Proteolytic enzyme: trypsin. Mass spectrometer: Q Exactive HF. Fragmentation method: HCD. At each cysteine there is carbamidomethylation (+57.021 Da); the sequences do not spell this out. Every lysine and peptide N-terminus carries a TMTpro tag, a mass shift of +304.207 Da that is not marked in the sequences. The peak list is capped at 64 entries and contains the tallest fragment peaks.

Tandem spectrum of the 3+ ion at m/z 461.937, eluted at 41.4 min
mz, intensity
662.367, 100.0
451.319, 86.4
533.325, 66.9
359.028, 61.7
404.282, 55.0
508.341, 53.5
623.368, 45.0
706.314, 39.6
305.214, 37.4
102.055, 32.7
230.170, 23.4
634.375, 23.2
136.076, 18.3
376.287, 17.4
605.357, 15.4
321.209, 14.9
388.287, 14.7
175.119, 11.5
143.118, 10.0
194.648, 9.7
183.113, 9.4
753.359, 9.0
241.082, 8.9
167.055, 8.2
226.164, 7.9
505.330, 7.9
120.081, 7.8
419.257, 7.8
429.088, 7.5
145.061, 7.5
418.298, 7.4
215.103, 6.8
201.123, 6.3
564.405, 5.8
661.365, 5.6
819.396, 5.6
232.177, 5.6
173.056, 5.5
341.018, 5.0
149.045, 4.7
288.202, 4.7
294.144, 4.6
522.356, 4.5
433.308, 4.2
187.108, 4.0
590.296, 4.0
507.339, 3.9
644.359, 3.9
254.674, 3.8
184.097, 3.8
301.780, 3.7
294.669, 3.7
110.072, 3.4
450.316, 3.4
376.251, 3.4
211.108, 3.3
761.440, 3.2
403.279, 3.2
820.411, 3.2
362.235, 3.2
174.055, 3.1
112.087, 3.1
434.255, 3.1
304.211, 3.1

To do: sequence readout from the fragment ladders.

Taking the precursor at m/z 461.937 with its charge of 3+, we get a neutral mass of 1382.789 Da.

y fragments, read from the C-terminus, starting with one water and one proton (19.018):
y1 451.319: +432.301 = K(+304.21)
y2 508.341: +57.022 = G
y3 623.368: +115.027 = D
Mass difference, last y ion to MH+: 760.43 = an unread stretch

b-ion series, N-terminus onward, starting at 1.007 (a proton):
b1 404.282: +403.275 = V with the terminal +304.21
b2 533.325: +129.043 = E
b3 662.367: +129.042 = E
b4 761.440: +99.073 = V
MH+ minus water minus the last b ion: 604.35 = an unread stretch

It matches VEEVDGK, which is 1382.790 Da by calculation.

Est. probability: 95%
Identified fragments: 102.055 is imm(E), 145.061 is DG-CO internal, 173.056 is DG internal, 187.108 is VD-CO internal, 215.103 is VD internal, 226.164 is y1²⁺, 254.674 is y2²⁺, 305.214 is cleaved tag, 376.287 is a1, 404.282 is b1, 433.308 is y1-H2O, 451.319 is y1, 505.330 is a2, 508.341 is y2, 533.325 is b2, 605.357 is y3-H2O, 623.368 is y3, 634.375 is a3, 644.359 is b3-H2O, 662.367 is b3, 761.440 is b4